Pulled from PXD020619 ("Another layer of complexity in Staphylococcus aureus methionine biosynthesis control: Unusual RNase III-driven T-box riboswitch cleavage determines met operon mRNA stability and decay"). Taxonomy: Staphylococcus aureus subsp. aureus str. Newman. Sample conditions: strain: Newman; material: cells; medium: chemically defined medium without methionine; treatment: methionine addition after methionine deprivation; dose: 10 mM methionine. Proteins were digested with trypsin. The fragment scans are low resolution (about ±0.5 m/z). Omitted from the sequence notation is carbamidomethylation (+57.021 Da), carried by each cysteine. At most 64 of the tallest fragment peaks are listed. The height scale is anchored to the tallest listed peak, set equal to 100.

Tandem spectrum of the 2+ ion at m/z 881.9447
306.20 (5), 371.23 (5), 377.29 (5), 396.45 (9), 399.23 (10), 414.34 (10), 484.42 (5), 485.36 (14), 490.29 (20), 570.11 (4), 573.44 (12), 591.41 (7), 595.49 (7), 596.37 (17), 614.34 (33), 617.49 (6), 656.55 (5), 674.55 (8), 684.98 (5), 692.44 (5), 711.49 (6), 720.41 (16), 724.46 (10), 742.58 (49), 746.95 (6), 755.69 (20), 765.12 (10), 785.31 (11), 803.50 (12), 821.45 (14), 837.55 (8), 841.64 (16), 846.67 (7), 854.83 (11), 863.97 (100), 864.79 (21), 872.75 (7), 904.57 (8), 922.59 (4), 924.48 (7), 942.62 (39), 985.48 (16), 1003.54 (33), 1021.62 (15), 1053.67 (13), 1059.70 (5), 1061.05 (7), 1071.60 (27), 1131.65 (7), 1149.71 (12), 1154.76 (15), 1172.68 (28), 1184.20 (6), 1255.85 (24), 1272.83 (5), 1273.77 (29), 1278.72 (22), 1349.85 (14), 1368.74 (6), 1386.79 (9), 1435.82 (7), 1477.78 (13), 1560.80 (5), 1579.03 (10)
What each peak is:
  414.34 y3+ +QTR(+10)
  485.36 y4+ +A
  614.34 y5+ +E
  742.58 y6+ +Q
  841.64 y7+ +V
  942.62 y8+ +T
  1071.60 y9+ +E
  1172.68 y10+ +T
  1273.77 y11+ +T
  1386.79 y12+ +L
  765.12 y14++ +AA
  846.67 y15++ +Y
  306.20 b3+ +AYA
  377.29 b4+ +A
  490.29 b5+ +L
  591.41 b6+ +T
  692.44 b7+ +T
  821.45 b8+ +E
  922.59 b9+ +T
  1021.62 b10+ +V
  1149.71 b11+ +Q
  1278.72 b12+ +E
  1349.85 b13+ +A
  1477.78 b14+ +Q
  596.37 y5-H2O+
  724.46 y6-H2O+
  924.48 y8-H2O+
  1053.67 y9-H2O+
  1154.76 y10-H2O+
  1368.74 y12-H2O+
  684.98 y12-H2O++
  837.55 y15-H2O++
  573.44 b6-H2O+
  674.55 b7-H2O+
  803.50 b8-H2O+
  904.57 b9-H2O+
  1003.54 b10-H2O+
  1131.65 b11-H2O+
  1560.80 b15-H2O+
Sequences that fit: {"AYAALTTETVQEAQTR(+10)": "99%"}
Modifications: a heavy SILAC label on R16
Molecular formula: C68[13C]6H121N17[15N]4O28
Theoretical neutral mass: 1761.8773 Da
Precursor error: -1.4 ppm
Cleavages seen: 14 of 15
Protein match: 33 kDa chaperonin (hslO, A6QEG4)
Organism: Staphylococcus aureus
Neutral mass: 1761.875 Da
Order not fixed by the main ion series: T15-R16